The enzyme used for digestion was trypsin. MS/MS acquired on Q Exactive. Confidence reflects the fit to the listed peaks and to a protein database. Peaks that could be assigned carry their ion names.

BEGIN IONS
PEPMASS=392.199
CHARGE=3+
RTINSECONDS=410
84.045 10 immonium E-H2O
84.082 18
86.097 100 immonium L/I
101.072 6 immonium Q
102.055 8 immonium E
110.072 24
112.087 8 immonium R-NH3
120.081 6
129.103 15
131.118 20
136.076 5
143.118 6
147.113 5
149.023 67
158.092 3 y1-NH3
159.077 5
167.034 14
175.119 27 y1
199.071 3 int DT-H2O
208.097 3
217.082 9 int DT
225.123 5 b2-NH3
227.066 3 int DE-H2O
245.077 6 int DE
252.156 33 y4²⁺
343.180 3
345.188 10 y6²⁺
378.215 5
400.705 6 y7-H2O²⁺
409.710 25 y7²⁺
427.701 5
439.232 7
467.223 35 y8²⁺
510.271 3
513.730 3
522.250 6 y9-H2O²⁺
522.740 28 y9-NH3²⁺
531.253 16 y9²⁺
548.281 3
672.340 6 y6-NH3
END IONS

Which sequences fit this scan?
LQDEADTARR
Estimated confidence: secure